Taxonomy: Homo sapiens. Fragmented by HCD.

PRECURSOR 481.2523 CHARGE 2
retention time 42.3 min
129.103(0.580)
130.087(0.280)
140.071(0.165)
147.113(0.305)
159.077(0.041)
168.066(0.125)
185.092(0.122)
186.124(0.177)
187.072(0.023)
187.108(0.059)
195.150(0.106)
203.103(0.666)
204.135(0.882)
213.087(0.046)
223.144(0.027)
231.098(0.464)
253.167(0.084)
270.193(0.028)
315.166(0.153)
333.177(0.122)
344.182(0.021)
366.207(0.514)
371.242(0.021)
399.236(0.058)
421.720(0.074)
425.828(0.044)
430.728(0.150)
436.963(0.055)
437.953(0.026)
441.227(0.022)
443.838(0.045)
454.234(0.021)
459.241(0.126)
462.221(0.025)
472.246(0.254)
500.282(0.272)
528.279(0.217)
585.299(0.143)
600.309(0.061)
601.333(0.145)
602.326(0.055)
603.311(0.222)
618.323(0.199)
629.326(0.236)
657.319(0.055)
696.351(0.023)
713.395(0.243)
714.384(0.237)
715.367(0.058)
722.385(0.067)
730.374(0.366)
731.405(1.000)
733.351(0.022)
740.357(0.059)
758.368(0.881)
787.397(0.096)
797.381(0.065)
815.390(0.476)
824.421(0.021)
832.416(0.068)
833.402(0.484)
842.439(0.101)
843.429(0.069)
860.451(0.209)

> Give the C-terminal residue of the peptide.
K = lysine.

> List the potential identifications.
1) TELREEGK	almost certain, 99%

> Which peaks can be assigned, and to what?
147.113 -> y1 | 204.135 -> y2 | 333.177 -> y3 | 462.221 -> y4 | 618.323 -> y5 | 731.405 -> y6 | 366.207 -> y6++ | 860.451 -> y7 | 430.728 -> y7++ | 231.098 -> b2 | 344.182 -> b3 | 500.282 -> b4 | 629.326 -> b5 | 315.166 -> b5++ | 758.368 -> b6 | 815.390 -> b7 | 129.103 -> y1-H2O | 130.087 -> y1-NH3 | 186.124 -> y2-H2O | 187.108 -> y2-NH3 | 600.309 -> y5-H2O | 713.395 -> y6-H2O | 714.384 -> y6-NH3 | 842.439 -> y7-H2O | 843.429 -> y7-NH3 | 421.720 -> y7-H2O++ | 213.087 -> b2-H2O | 740.357 -> b6-H2O | 797.381 -> b7-H2O | 203.103 -> a2 | 601.333 -> a5 | 730.374 -> a6 | 787.397 -> a7 | 472.246 -> prec-H2O++ | 159.077 -> int EG-CO | 187.072 -> int EG | 270.193 -> int LR | 399.236 -> int ELR | 528.279 -> int ELRE

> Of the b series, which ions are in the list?
b2, b3, b4, b5, b6 and b7.

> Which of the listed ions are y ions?
y1, y2, y3, y4, y5, y6 and y7.

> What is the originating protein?
E3 ubiquitin-protein ligase TRIM69 (TRIM69, Q86WT6), residues 223 to 230.

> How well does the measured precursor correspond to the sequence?
From the calculated m/z, 481.2511, an error of +2.5 ppm follows.